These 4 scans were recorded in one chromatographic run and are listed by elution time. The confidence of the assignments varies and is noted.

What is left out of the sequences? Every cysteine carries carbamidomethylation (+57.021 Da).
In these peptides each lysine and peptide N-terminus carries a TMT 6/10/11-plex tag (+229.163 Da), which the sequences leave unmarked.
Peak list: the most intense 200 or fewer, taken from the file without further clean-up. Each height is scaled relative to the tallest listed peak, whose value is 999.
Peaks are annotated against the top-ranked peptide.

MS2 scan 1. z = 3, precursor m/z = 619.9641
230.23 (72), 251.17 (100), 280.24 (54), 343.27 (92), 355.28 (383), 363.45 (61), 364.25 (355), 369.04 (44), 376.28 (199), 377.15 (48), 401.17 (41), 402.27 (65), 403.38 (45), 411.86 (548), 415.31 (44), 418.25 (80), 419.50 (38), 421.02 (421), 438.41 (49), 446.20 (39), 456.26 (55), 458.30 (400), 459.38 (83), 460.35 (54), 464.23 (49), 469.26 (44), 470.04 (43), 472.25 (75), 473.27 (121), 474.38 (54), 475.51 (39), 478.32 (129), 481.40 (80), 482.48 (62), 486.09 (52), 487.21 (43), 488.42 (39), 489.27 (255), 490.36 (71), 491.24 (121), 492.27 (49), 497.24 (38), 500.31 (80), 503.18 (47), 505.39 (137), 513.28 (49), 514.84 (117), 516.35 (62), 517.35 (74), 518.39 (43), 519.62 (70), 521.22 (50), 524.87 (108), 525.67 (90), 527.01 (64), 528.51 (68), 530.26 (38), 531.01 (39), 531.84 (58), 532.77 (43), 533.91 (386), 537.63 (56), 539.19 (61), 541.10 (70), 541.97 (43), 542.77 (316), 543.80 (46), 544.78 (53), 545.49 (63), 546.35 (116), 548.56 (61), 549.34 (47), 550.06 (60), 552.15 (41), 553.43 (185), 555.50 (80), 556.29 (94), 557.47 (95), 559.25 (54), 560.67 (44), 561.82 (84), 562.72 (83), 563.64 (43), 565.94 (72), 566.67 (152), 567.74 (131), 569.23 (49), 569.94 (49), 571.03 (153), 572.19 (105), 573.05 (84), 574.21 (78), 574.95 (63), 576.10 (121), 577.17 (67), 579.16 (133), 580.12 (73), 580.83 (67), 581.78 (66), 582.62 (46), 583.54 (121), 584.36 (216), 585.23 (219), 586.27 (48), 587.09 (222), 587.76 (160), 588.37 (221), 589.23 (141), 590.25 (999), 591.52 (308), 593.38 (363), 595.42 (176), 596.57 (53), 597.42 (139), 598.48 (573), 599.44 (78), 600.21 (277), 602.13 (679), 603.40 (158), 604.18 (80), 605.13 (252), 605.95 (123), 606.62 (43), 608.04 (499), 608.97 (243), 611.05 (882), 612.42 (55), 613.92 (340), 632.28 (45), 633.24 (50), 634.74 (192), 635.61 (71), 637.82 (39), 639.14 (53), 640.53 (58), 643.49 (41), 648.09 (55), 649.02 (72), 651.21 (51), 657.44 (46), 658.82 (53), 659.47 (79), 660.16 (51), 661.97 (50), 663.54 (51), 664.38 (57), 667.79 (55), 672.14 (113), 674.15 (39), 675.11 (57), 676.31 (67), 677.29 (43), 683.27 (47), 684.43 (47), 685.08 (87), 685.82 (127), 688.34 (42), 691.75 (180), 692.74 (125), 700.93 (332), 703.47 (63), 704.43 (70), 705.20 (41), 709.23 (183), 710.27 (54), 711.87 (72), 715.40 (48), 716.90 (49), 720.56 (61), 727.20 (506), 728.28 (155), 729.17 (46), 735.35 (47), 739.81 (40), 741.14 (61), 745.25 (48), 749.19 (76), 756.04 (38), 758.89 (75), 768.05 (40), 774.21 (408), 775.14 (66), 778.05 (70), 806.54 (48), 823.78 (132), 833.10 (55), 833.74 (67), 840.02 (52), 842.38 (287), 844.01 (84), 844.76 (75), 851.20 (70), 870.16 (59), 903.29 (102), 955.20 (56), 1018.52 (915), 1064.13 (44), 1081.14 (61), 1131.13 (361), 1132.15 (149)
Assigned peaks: 418.25 y3, 489.27 y4, 590.25 y5, 727.20 y6, 364.25 y6^2, 421.02 y7^2, 478.32 y8^2, 542.77 y9^2, 600.21 y10^2, 700.93 y12^2, 343.27 b1, 458.30 b2, 774.21 b5, 903.29 b6, 1018.52 b7, 634.74 b9^2, 842.38 b13^2, 613.92 precursor-18^3, 459.38 b2 13C, 490.36 y4 13C, 728.28 y6 13C, 775.14 b5 13C
Interpretation: LN(deam)SNDEDIHTANER
Estimated probability: 95%
Competing matches: -
Mods: deamidation on N2
Elemental formula: C72[13C]4H121N22[15N]O31
Calculated mass: 1856.8703 Da

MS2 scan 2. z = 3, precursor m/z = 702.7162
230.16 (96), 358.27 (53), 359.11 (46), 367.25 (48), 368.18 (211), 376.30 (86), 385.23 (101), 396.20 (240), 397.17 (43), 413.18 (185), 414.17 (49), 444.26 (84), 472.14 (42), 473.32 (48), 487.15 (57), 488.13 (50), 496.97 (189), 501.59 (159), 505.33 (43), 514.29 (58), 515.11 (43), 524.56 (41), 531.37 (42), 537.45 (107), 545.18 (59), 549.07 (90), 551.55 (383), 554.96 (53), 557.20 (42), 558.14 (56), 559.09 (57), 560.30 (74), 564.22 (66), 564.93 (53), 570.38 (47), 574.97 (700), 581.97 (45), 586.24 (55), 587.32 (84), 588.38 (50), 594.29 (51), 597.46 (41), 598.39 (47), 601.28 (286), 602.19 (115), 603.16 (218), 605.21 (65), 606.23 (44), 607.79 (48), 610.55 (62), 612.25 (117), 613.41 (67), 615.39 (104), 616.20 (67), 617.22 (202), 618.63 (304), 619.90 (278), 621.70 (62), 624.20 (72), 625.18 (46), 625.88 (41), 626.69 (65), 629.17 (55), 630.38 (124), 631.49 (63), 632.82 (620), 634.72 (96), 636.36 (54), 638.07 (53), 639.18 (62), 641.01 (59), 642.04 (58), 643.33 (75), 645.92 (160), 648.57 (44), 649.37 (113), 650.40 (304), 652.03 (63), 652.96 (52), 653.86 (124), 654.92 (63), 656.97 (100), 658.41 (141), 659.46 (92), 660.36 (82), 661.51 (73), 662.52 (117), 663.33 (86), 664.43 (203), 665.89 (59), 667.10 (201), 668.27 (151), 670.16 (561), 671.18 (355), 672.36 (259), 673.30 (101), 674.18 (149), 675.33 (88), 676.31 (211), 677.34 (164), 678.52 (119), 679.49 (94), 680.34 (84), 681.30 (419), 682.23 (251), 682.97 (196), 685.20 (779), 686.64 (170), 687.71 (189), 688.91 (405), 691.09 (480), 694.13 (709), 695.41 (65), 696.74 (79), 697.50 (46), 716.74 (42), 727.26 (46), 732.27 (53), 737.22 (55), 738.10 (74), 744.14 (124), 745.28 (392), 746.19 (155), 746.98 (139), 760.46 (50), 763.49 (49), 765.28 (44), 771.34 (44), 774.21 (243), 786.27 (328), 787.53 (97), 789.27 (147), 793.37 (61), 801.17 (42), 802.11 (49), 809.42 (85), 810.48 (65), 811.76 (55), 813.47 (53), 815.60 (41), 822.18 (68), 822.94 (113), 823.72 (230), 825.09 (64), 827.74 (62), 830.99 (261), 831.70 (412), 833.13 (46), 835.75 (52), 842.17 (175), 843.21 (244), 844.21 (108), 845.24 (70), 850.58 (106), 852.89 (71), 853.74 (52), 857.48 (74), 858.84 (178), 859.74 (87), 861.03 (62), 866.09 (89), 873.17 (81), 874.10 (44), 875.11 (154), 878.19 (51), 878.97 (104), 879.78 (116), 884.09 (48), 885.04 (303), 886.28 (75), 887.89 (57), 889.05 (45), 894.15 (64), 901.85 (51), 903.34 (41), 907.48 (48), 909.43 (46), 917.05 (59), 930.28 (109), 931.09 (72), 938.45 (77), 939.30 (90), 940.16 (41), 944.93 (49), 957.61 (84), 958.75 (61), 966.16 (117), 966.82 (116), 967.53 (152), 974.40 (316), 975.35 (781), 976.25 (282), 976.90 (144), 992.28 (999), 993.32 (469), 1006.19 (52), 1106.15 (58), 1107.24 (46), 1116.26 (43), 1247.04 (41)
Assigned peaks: 560.30 y5, 617.22 y6, 875.11 y13^2, 358.27 b1, 615.39 b3, 551.55 b5^2, 632.82 b6^2, 681.30 b7^2, 774.21 b9^2, 823.72 b10^2, 966.82 b13^2, 444.26 y4-17, 587.32 a3, 745.28 y7 or b8^2
Interpretation: QQEQ(deam)KYPQGVASQR
Estimated probability: 80%
Competing matches: QQ(deam)EQKYPQGVASQR (10%); Q(deam)QEQKYPQGVASQR (5%)
Localization is not certain.

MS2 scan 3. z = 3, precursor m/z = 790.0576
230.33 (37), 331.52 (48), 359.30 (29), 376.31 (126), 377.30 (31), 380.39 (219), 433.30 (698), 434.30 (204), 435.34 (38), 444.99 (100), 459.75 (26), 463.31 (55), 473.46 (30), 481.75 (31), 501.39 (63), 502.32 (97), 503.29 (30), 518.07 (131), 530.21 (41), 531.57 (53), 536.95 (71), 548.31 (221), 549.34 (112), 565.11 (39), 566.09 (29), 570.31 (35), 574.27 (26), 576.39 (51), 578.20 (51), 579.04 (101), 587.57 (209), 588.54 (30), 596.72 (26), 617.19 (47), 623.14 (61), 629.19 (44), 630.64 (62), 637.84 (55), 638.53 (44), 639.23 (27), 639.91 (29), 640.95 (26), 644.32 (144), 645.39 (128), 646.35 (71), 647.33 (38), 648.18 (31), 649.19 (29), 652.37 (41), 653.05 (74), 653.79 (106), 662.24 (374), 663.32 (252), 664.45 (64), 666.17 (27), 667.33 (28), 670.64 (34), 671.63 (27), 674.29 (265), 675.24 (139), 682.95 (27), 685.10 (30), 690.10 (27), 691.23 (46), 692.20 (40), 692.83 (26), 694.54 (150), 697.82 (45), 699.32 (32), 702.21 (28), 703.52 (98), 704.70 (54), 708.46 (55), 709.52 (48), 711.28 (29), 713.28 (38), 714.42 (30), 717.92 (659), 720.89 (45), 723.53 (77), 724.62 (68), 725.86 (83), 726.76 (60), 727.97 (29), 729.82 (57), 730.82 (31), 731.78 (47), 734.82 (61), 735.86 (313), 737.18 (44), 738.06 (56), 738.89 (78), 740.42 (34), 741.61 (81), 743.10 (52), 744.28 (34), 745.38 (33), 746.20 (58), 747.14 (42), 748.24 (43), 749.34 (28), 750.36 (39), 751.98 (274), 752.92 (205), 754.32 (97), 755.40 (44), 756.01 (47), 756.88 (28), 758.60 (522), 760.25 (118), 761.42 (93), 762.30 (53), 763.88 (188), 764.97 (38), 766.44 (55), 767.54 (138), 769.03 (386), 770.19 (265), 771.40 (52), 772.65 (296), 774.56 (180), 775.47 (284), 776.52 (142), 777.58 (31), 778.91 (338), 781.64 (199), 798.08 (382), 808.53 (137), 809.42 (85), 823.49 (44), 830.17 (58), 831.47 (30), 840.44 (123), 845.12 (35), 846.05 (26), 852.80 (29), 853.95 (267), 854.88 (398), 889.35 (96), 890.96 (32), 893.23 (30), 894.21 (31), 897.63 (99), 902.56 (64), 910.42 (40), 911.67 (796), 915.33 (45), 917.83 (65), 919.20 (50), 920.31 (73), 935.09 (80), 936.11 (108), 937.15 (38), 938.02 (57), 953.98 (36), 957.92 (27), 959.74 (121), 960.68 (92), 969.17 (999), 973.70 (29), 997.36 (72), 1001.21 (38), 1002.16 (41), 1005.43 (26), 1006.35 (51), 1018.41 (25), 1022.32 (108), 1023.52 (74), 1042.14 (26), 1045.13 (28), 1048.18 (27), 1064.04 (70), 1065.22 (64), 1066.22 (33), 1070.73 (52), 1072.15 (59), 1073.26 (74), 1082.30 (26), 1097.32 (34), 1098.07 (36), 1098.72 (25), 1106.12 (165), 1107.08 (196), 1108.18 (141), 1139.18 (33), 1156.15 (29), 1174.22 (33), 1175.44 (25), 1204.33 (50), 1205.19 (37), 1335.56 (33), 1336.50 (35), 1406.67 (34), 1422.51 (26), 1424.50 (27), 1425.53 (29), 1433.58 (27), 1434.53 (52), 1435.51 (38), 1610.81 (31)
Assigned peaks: 376.31 y1, 433.30 y2, 548.31 y3, 662.24 y4, 775.47 y5, 380.39 b4^2, 444.99 b5^2, 587.57 b8^2, 1433.58 b10, 644.32 b3 or y4-18, 853.95 b12^2 or y13-18^2, 377.30 y1 13C, 434.30 y2 13C, 776.52 y5 13C
Interpretation: EREDEIATMECINN(deam)GK
Estimated probability: 90%
Competing matches: -
Mods: deamidation on N14
Elemental formula: C91[13C]8H164N24[15N]2O36S2
Calculated mass: 2367.1452 Da

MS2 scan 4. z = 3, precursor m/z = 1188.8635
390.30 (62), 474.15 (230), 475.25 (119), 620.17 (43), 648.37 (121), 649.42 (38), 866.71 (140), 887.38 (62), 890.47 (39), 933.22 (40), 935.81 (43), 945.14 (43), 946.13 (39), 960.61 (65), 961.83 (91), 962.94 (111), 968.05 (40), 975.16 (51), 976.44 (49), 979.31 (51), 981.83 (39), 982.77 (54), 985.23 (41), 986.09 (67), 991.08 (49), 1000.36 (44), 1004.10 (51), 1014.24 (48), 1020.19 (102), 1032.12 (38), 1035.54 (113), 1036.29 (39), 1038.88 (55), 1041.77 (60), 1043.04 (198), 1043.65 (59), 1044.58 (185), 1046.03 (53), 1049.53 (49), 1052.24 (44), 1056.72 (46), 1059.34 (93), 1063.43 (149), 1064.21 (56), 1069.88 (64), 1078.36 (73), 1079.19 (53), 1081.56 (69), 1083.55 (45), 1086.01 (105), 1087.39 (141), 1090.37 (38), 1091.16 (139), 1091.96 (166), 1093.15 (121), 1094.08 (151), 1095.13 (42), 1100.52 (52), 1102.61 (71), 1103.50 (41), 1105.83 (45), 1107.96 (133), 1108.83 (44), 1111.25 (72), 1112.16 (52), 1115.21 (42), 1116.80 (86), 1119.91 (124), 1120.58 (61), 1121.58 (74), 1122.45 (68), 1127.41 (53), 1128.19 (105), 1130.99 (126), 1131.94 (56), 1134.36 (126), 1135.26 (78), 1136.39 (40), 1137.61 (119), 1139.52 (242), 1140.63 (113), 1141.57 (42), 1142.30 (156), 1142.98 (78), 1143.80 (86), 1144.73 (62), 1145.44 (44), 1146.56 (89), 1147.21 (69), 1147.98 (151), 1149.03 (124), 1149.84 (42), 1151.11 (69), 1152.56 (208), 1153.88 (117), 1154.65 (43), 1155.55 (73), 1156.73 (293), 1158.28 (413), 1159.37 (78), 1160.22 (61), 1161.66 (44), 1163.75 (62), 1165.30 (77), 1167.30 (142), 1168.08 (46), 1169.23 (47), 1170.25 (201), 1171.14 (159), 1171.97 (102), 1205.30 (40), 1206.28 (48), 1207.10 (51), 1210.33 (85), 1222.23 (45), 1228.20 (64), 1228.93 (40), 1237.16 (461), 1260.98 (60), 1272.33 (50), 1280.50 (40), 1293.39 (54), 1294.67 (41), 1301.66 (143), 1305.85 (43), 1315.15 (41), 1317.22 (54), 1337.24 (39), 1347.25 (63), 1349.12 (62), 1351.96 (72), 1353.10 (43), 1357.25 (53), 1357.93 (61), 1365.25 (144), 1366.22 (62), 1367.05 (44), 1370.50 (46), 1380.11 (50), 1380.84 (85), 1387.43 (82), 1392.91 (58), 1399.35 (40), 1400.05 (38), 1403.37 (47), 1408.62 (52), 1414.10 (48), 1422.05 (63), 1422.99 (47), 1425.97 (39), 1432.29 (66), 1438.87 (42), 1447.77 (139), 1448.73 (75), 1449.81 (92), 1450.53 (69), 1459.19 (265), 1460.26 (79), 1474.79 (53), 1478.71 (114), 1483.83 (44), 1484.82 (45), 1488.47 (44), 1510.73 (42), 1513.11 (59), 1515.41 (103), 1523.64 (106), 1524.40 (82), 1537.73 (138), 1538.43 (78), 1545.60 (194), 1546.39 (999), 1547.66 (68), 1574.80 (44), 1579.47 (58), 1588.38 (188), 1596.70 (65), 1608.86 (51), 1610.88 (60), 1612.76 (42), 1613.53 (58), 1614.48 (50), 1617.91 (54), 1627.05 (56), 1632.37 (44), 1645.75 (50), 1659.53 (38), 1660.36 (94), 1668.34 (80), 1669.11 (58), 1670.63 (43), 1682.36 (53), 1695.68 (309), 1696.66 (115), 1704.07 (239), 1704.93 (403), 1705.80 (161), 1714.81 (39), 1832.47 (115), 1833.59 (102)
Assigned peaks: 474.15 y4, 1447.77 y12, 1237.16 y21^2, 1301.66 y22^2, 1459.19 y25^2, 1523.64 y26^2, 1588.38 y27^2, 390.30 b1, 648.37 b3, 1107.96 b17^2, 1546.39 b24^2, 1695.68 b27^2, 1091.16 y18-18^2, 1059.34 y27^3 or b16^2, 649.42 b3 13C, 1448.73 y12 13C
Interpretation: CEEGQ(deam)EEGGCLPRPQCPQECACLDTVVR
Estimated probability: 60%
Competing matches: CEEGQEEGGCLPRPQCPQECACLDTVVR via the M+1 peak (25%); CEEGQEEGGCLPRPQ(deam)CPQECACLDTVVR (10%)
Either deamidation, or the instrument picked a heavier isotope.

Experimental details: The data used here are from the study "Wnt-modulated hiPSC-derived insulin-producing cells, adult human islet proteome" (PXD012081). The sample material stems from Homo sapiens. Cleavage enzyme: trypsin. Spectra were acquired by CID fragmentation; the instrument was Orbitrap Fusion. The fragment scans are low resolution (about ±0.5 m/z).